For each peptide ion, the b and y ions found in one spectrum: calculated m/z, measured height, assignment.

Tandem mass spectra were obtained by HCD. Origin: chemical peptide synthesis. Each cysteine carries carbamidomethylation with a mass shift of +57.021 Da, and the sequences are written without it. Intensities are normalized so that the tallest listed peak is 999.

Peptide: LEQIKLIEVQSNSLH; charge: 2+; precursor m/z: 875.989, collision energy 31
156.077 = 839 y1, 243.134 = 190 b2,
269.161 = 130 y2, 356.193 = 100 y3,
371.193 = 999 b3, 470.236 = 60 y4,
484.277 = 210 b4, 557.268 = 200 y5,
597.858 = 10 b10++, 612.372 = 80 b5,
634.354 = 110 y11++, 641.374 = 10 b11++,
685.326 = 130 y6, 690.896 = 60 y12++,
725.456 = 320 b6, 741.912 = 30 b13++,
754.925 = 80 y13++, 784.395 = 180 y7,
798.454 = 10 b14++, 819.446 = 50 y14++,
838.540 = 160 b7, 913.437 = 290 y8,
967.582 = 90 b8, 1026.521 = 310 y9,
1066.651 = 70 b9, 1139.605 = 340 y10,
1194.709 = 30 b10, 1267.700 = 270 y11,
1380.785 = 50 y12, 1395.784 = 10 b12,
1482.816 = 20 b13, 1595.900 = 30 b14

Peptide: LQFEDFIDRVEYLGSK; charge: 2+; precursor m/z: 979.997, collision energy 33
147.113 = 264 y1, 234.145 = 377 y2,
242.150 = 999 b2, 291.166 = 848 y3,
389.218 = 170 b3, 404.250 = 377 y4,
518.261 = 38 b4, 567.314 = 264 y5,
633.288 = 57 b5, 663.856 = 113 y11++,
696.356 = 94 y6, 696.843 = 57 b11++,
721.370 = 57 y12++, 778.375 = 19 b12++,
780.356 = 38 b6, 785.891 = 38 y13++,
795.425 = 38 y7, 859.425 = 207 y14++,
923.455 = 94 y15++, 951.526 = 226 y8,
1066.553 = 94 y9, 1164.568 = 57 b9,
1179.637 = 75 y10, 1263.637 = 38 b10,
1326.705 = 151 y11, 1392.679 = 170 b11,
1441.732 = 113 y12, 1555.743 = 113 b12,
1570.775 = 75 y13, 1668.827 = 94 b13,
1717.843 = 170 y14, 1725.848 = 57 b14,
1812.880 = 19 b15

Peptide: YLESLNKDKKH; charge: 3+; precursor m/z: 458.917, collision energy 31
156.077 = 879 y1, 206.637 = 10 y3++,
277.155 = 210 b2, 284.172 = 50 y2,
385.219 = 40 y6++, 406.197 = 10 b3,
412.267 = 80 y3, 441.761 = 70 y7++,
485.277 = 310 y8++, 527.294 = 70 y4,
549.799 = 999 y9++, 606.341 = 599 y10++,
610.338 = 20 b10++, 655.389 = 50 y5,
769.432 = 70 y6, 882.516 = 20 y7,
969.548 = 30 y8

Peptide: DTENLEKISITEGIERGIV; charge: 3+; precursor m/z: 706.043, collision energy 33
118.086 = 180 y1, 217.082 = 200 b2,
231.170 = 30 y2, 346.124 = 40 b3,
415.698 = 20 b7++, 444.293 = 110 y4,
460.167 = 160 b4, 472.240 = 50 b8++,
515.756 = 60 b9++, 573.251 = 150 b5,
573.336 = 260 y5, 622.822 = 30 b11++,
686.420 = 170 y6, 702.294 = 100 b6,
707.917 = 40 y13++, 743.441 = 999 y7,
772.438 = 60 y14++, 828.980 = 30 y15++,
830.389 = 50 b7, 872.484 = 490 y8,
886.002 = 60 y16++, 914.968 = 50 b16++,
943.473 = 350 b8, 950.523 = 50 y17++,
973.531 = 539 y9, 1000.021 = 30 b18++,
1030.505 = 150 b9, 1086.615 = 70 y10,
1143.589 = 30 b10, 1173.647 = 180 y11,
1286.731 = 50 y12

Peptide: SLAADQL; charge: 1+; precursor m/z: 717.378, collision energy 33
201.123 = 799 b2, 260.160 = 220 y2,
272.160 = 999 b3, 343.198 = 200 b4,
375.187 = 90 y3, 446.225 = 40 y4,
458.225 = 170 b5, 517.262 = 40 y5,
586.283 = 50 b6

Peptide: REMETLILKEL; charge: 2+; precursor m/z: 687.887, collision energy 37
132.102 = 40 y1, 261.145 = 10 y2,
324.145 = 20 b5++, 380.687 = 20 b6++,
389.239 = 190 y3, 417.191 = 20 b3,
502.324 = 50 y4, 546.234 = 80 b4,
622.339 = 340 b10++, 647.282 = 220 b5,
760.366 = 769 b6, 873.450 = 999 b7,
986.534 = 679 b8, 1114.629 = 140 b9

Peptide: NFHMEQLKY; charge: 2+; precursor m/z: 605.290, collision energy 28
182.081 = 140 y1, 262.119 = 60 b2,
310.176 = 500 y2, 394.163 = 80 b6++,
399.178 = 410 b3, 423.260 = 80 y3,
474.734 = 839 y7++, 514.753 = 60 b8++,
530.218 = 190 b4, 548.268 = 140 y8++,
551.319 = 40 y4, 659.261 = 260 b5,
680.361 = 130 y5, 787.319 = 869 b6,
811.402 = 350 y6, 900.403 = 999 b7,
948.461 = 509 y7, 1028.498 = 40 b8

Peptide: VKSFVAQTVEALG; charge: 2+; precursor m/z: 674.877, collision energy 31
189.123 = 957 y2, 260.160 = 183 y3,
315.203 = 113 b3, 380.721 = 141 b7++,
389.203 = 155 y4, 431.245 = 535 b8++,
462.271 = 338 b4, 480.779 = 366 b9++,
545.301 = 802 b10++, 561.340 = 633 b5,
580.819 = 211 b11++, 632.377 = 338 b6,
760.435 = 506 b7, 861.483 = 732 b8,
960.551 = 310 b9, 1089.594 = 394 b10,
1160.631 = 999 b11

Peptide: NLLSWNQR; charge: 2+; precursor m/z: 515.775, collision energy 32
175.119 = 50 y1, 228.134 = 360 b2,
303.178 = 30 y2, 341.218 = 180 b3,
402.212 = 20 y6++, 417.220 = 100 y3,
603.300 = 210 y4, 690.332 = 999 y5,
803.416 = 999 y6, 916.500 = 10 y7